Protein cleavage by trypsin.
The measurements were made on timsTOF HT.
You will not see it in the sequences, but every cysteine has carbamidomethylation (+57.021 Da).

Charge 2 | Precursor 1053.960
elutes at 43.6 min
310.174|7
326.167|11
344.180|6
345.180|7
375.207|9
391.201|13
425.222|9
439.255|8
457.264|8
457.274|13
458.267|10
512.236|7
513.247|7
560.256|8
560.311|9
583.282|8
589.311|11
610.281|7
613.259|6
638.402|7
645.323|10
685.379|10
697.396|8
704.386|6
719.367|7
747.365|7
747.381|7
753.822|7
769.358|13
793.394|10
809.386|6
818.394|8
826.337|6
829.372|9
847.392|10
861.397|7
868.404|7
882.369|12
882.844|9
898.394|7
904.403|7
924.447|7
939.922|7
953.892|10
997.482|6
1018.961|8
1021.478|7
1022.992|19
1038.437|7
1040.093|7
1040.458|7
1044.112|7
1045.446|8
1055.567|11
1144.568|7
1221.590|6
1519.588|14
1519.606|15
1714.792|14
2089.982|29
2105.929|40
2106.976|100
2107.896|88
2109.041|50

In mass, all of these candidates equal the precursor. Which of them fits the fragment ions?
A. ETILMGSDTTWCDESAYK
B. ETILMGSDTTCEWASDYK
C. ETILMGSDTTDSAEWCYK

B, which is ETILMGSDTTCEWASDYK.

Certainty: 99%
Fragment matches:
310.174 y2
326.167 b3-H2O
344.180 b3
439.255 b4-H2O
457.264 b4
512.236 y4
583.282 y5
645.323 b6
769.358 y6
829.372 b8-H2O
847.392 b8
882.369 y15(2+)
898.394 y7
1045.446 precursor-NH3(2+)
1519.606 y13